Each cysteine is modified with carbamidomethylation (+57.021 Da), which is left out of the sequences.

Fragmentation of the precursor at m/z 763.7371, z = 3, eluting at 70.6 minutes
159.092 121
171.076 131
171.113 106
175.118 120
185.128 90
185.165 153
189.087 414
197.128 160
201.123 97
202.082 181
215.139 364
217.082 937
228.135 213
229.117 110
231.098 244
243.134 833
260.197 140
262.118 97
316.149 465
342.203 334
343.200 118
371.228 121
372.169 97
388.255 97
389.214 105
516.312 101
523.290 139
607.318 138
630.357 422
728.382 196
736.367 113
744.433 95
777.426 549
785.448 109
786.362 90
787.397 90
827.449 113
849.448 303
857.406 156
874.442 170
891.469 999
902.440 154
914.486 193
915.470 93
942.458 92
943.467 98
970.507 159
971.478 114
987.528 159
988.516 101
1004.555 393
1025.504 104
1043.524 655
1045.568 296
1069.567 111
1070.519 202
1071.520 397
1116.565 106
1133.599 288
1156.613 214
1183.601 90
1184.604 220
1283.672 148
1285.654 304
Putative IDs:
1. SEVIDKLEEIEINFNQQIK - 0.99
Molecular formula: C101H165N25O35
Error: -0.2 ppm
Protein: Uncharacterized protein (PSYICH_LOCUS9793, A0A9P0GDV8)
Measured neutral mass: 2288.189 Da
Stretches of unproven order: S1-E2, I4-L7, I18-K19
Explained peaks: 260.197 [y2] | 388.255 [y3] | 516.312 [y4] | 630.357 [y5] | 777.426 [y6] | 389.214 [y6^2+] | 891.469 [y7] | 1004.555 [y8] | 1133.599 [y9] | 987.528 [y16^2+] | 217.082 [b2] | 316.149 [b3] | 785.448 [b7] | 914.486 [b8] | 1043.524 [b9] | 1156.613 [b10] | 1285.654 [b11] | 371.228 [y3-17] | 874.442 [y7-17] | 1116.565 [y9-17] | 1025.504 [b9-18] | 189.087 [a2] | 201.123 [internal-EV-28] | 215.139 [internal-LE-28] | 228.135 [internal-IN] | 229.117 [internal-EV] | 243.134 [internal-LE] | 262.118 [internal-NF] | 342.203 [internal-EVI]

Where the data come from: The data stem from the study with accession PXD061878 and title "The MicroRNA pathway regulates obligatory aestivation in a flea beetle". Origin (species): Psylliodes chrysocephalus. Enzyme: trypsin. Instrument and fragmentation method: Q Exactive, HCD.